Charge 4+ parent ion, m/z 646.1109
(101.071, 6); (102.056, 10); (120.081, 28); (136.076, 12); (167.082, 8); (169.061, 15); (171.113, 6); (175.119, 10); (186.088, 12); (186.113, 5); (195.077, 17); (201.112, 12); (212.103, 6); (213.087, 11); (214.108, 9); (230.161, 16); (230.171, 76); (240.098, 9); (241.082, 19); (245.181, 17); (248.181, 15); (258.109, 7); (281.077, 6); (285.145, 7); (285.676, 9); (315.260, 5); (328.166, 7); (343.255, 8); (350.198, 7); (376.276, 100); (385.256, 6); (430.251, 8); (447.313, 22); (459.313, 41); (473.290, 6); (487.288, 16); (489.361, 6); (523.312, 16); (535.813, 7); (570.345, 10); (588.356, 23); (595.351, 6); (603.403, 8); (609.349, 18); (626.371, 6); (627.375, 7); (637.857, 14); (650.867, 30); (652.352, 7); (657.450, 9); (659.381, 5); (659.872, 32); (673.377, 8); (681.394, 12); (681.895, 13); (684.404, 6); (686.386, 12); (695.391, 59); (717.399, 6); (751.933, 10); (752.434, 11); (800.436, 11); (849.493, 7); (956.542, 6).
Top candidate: (tmt)-TERPIFPFTAIIGQEEM(ox)K(tmt), probability 99%
Modifications: a TMT 6/10/11-plex tag on the N-terminus, oxidation on M17 and a TMT 6/10/11-plex tag on K18
Molecular formula: C112[13C]8H191N25[15N]2O33S
Mass error: +4.5 ppm
Matched intensity: 55%
Backbone bonds with an ion: 9 of 17
Protein's organism: Emiliania huxleyi
Neutral mass: 2580.414 Da
Annotated peaks:
  376.276 y1+
  523.312 y2+
  652.352 y3+
  487.288 b6++
  535.813 b7++
  609.349 b8++
  659.872 b9++
  695.391 b10++
  751.933 b11++
  459.313 y2-CH4SO+
  588.356 y3-CH4SO+
  717.399 y4-CH4SO+
  956.542 b6-NH3+
  650.867 b9-H2O++
  686.386 b10-H2O++
  101.071 Imm-Q
  102.056 Imm-E
  120.081 Imm-F
  230.171 cleaved tag
  752.434 b11++ M+1

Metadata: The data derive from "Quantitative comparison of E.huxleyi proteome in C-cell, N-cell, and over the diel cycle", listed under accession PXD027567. Material from Emiliania huxleyi was analysed. Quantitative TMT proteomics of whole-cell Emiliania huxleyi proteome over a 24 hour light/dark cycle, and comparing calcifying C-cells with non-calcifying N-cells. The design samples time points across the diel cycle. Protein cleavage by trypsin. Which instrument and fragmentation? Q Exactive HF and HCD.